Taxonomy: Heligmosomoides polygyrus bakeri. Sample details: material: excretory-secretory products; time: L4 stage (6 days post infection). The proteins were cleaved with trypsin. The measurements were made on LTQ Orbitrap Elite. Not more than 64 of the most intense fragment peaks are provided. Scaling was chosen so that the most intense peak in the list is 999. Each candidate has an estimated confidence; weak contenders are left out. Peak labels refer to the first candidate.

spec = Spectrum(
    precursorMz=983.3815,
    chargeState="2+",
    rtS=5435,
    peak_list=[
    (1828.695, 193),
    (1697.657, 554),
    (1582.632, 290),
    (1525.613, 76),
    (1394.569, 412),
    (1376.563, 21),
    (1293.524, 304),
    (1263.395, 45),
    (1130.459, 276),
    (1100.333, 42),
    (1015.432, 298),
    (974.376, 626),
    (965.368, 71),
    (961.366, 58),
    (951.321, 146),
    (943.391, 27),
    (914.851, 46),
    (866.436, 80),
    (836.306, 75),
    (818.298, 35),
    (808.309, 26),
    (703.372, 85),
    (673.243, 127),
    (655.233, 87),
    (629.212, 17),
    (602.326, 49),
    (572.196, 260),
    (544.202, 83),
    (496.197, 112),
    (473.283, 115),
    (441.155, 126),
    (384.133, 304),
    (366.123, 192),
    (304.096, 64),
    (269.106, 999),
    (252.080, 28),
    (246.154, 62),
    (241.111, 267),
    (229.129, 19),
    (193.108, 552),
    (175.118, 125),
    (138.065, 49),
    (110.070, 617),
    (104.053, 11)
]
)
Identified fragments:
175.118 → y1+
246.154 → y2+
473.283 → y4+
602.326 → y5+
703.372 → y6+
866.436 → y7+
1015.432 → y8+
1130.459 → y9+
1293.524 → y10+
1394.569 → y11+
1525.613 → y12+
1582.632 → y13+
1697.657 → y14+
1828.695 → y15+
914.851 → y15++
269.106 → b2+
384.133 → b3+
441.155 → b4+
572.196 → b5+
673.243 → b6+
836.306 → b7+
1100.333 → b9+
1263.395 → b10+
229.129 → y2-NH3+
1376.563 → y11-H2O+
366.123 → b3-H2O+
655.233 → b6-H2O+
818.298 → b7-H2O+
241.111 → a2+
544.202 → a5+
808.309 → a7+
974.376 → p-H2O++
304.096 → int MDG
104.053 → immonium M
110.070 → immonium H
Putative peptide: HMDGMTYDC(mmts)YTENIAR, probability 99%
PTMs: methylthio (MMTS) blocking on C9
Chemical formula: C80H120N22O28S4
Calculated monoisotopic mass: 1964.7525 Da
Intensity explained: 87%
Source protein: FAD_binding_3 domain-containing protein (HPBE_LOCUS4732, A0A183FED7)
Taxon: Heligmosomoides polygyrus
Neutral mass: 1964.748 Da